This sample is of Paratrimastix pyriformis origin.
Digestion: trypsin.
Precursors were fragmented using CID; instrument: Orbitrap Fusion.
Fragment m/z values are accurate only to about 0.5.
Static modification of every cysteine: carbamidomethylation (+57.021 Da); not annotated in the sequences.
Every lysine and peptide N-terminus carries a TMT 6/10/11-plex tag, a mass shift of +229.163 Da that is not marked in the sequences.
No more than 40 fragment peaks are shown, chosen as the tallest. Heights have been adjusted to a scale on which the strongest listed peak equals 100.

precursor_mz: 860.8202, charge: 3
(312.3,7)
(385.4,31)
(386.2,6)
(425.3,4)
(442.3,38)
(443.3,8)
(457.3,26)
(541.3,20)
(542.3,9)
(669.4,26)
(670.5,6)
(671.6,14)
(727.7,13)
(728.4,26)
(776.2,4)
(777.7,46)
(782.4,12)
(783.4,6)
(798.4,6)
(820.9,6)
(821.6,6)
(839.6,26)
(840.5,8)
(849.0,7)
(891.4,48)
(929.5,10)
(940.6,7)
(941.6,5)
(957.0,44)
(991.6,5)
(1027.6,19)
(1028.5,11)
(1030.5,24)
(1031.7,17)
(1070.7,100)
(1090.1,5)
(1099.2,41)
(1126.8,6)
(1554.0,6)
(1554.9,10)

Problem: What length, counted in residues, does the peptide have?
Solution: Its length is 22 residues.

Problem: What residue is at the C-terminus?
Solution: Arginine (R)

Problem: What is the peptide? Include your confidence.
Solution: QVPPFMTPVDLVSTGIQVGPLR (confidence 0.99)

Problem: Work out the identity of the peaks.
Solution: 385.4 -> y3; 386.2 -> y3 M+1; 425.3 -> y4-NH3; 442.3 -> y4; 443.3 -> y4 M+1; 457.3 -> b2; 541.3 -> y5; 542.3 -> y5 M+1; 669.4 -> y6; 670.5 -> y6 M+1; 671.6 -> b10^2+; 727.7 -> y14^2+; 728.4 -> b11^2+; 776.2 -> y15^2+; 777.7 -> b12^2+; 782.4 -> y7; 783.4 -> y7 M+1; 798.4 -> b5; 820.9 -> b13^2+; 839.6 -> y8; 840.5 -> y8 M+1; 929.5 -> b6; 940.6 -> y9; 941.6 -> y9 M+1; 957.0 -> b16^2+; 1027.6 -> y10; 1028.5 -> y10 M+1; 1030.5 -> b7; 1031.7 -> b7 M+1; 1126.8 -> y11; 1554.0 -> b12

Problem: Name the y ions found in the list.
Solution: y3, y4, y5, y6, y7, y8, y9, y10, y11, y14 and y15.

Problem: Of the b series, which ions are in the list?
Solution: b2, b5, b6, b7, b10, b11, b12, b13 and b16.

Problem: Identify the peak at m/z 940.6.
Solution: The peak at m/z 940.6 is y9: the last 9 residues (TGIQVGPLR), charge 1+.